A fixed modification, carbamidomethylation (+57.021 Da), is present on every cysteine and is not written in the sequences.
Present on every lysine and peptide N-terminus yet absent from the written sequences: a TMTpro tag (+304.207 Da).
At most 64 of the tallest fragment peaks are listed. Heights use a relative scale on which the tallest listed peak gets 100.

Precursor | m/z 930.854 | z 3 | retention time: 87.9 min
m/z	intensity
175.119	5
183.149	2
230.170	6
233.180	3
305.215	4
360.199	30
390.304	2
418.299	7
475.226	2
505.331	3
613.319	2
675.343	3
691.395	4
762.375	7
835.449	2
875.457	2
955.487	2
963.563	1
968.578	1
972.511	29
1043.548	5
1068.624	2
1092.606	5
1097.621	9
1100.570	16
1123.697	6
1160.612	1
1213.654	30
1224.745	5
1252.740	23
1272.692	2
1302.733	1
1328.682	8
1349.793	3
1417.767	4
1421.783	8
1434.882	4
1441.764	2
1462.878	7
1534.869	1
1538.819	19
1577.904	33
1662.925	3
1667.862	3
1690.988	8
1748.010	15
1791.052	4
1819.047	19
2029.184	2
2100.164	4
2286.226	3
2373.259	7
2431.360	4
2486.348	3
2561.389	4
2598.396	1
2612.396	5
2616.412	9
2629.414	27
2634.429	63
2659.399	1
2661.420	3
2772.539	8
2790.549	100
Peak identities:
mz,ion
175.119,y1
360.199,y3
475.226,y4
675.343,y6
762.375,y7
875.457,y8
972.511,y9
1043.548,y10
1100.570,y11
1213.654,y12
1328.682,y13
1441.764,y14
1538.819,y15
1667.862,y16
2100.164,y17
2286.226,y19
2373.259,y20
418.299,b1
505.331,b2
691.395,b4
1123.697,b5
1252.740,b6
1349.793,b7
1462.878,b8
1577.904,b9
1690.988,b10
1748.010,b11
1819.047,b12
2029.184,b14
2431.360,b18
955.487,y9-NH3
390.304,a1
1224.745,a6
1434.882,a8
1791.052,a12
2790.549,precursor
613.319,PISSLD internal
305.215,tag ion
Putative peptide: LSGEKEPLDLGAPISSLDGQR
Assignment confidence: 99%
Mods: only the fixed ones; Elemental formula: C109[13C]14H206N28[15N]4O40; Calculated monoisotopic mass: 2789.5420 Da; Cleavages seen: 17 of 20; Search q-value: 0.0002; Source protein: Regulator of G-protein signaling 12 (Rgs12, O08774); Order taken from the database: G3-E4, S16-L17, G19-Q20

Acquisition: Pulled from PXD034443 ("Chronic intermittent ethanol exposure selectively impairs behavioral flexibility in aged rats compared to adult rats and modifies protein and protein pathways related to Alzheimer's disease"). Sample origin: Rattus norvegicus. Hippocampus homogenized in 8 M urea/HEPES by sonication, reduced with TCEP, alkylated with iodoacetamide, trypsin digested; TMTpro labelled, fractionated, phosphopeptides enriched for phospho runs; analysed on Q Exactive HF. Experimental condition: material: hippocampus; time: young adult (8 weeks old at start); tmt mix: ethanol gavage and water gavage rats; fraction: 3. The proteins were cleaved with trypsin. The mass spectrometer was Q Exactive HF.